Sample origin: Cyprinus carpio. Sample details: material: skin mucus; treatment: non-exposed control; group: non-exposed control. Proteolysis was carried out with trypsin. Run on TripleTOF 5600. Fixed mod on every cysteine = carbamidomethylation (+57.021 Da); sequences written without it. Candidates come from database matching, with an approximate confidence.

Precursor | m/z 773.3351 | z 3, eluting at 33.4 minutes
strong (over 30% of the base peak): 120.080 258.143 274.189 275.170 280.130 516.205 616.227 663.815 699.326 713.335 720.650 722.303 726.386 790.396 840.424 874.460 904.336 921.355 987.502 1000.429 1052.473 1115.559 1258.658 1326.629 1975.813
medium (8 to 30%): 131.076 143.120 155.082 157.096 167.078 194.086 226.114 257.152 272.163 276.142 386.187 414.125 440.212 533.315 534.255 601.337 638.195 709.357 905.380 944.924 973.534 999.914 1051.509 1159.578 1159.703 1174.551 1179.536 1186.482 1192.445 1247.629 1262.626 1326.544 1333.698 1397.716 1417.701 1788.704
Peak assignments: 120.08 immonium F | 258.14 y2-NH3 | 275.17 y2 | 663.82 y10++ | 699.33 y11++ | 726.39 y6-CH4SO | 790.40 y6 | 840.42 y7-CH4SO | 987.50 y8-CH4SO | 1051.51 y8 | 1115.56 y9-CH4SO | 1179.54 y9 | 1262.63 y10-CH4SO | 1326.63 y10 | 1975.81 y16
Peptide: TGPSSNDDM(ox)AFQFNPRM(ox)DQK (confidence 0.90)
Modified residues: oxidation on M9 and oxidation on M17
Monoisotopic mass: 2316.9739 Da
Share of listed intensity explained: 35%
Backbone bonds with an ion: 7 of 19
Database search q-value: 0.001
Precursor neutral mass: 2316.983 Da
Order not shown by the fragments: T1-S4, S5-M9, F13-N14, P15-D18, Q19-K20